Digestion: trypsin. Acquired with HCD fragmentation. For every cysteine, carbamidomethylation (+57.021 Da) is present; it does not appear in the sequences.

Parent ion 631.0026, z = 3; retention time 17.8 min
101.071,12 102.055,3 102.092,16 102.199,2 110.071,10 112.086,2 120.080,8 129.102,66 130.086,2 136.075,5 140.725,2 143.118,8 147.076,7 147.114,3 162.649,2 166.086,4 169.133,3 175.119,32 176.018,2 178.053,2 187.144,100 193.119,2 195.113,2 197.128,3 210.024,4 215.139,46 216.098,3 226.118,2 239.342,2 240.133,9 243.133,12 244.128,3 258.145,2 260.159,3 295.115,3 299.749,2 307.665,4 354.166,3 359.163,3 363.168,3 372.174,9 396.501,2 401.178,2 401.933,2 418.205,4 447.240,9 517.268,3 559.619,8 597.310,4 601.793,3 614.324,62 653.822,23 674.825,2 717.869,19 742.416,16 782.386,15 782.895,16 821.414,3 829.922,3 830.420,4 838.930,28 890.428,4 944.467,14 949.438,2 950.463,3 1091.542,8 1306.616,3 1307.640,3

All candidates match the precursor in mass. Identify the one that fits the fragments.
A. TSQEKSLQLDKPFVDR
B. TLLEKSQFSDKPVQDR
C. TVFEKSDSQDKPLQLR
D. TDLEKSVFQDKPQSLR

The answer is TLLEKSQFSDKPVQDR, option B.

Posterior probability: 0.99
Peak labels: {"175.12": "y1", "418.21": "y3", "517.27": "y4", "614.32": "y5", "307.67": "y5++", "742.42": "y6", "944.47": "y8", "1091.54": "y9", "1306.62": "y11", "653.82": "y11++", "717.87": "y12++", "782.39": "y13++", "838.93": "y14++", "559.62": "y14+++", "215.14": "b2", "401.18": "y3-NH3", "601.79": "y10-NH3++", "829.92": "y14-H2O++", "830.42": "y14-NH3++", "197.13": "b2-H2O", "187.14": "a2", "216.10": "int(SQ)", "240.13": "int(EK-H2O)", "243.13": "int(LE)", "244.13": "int(DK)", "258.15": "int(EK)", "101.07": "immonium Q", "102.06": "immonium E", "112.09": "immonium R-NH3", "120.08": "immonium F", "782.90": "y13++ M+1"}